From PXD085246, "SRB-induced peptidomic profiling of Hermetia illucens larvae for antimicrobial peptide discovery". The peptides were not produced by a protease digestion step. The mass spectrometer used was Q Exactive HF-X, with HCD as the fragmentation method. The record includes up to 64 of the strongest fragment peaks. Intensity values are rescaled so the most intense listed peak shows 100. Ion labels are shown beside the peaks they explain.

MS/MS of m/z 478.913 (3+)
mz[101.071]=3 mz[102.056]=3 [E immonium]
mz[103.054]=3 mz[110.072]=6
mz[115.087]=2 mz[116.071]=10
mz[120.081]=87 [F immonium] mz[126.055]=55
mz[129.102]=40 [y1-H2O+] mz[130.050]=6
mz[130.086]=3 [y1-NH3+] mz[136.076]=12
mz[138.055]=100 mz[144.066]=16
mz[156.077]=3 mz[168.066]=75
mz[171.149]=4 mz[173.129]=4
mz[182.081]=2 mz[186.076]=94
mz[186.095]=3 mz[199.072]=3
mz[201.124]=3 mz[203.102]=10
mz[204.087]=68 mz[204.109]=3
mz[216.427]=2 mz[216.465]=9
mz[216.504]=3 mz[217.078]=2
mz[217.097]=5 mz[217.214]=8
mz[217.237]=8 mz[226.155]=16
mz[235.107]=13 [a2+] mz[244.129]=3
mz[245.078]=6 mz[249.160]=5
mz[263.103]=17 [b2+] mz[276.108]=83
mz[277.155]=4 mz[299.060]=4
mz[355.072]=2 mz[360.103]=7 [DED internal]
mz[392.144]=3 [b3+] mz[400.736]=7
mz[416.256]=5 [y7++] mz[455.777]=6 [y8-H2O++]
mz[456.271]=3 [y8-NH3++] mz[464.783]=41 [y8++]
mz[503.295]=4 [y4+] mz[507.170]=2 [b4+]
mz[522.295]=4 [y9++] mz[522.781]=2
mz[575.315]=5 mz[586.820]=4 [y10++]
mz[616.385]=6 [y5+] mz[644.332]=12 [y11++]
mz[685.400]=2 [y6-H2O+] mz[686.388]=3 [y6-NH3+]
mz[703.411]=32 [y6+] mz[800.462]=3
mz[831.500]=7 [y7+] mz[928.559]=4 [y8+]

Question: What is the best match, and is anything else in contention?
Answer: FDEDPKSLAREK (0.99)

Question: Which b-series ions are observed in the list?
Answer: b2, b3 and b4.

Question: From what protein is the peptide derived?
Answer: Lipase domain-containing protein (HERILL_LOCUS2620, A0A7R8UG51), residues 34 to 45.

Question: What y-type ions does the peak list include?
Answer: y4, y5, y6, y7, y8, y9, y10 and y11.

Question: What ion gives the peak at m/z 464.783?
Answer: The ion y8++ gives the peak at m/z 464.783; it corresponds to the last 8 residues (PKSLAREK), charge 2+.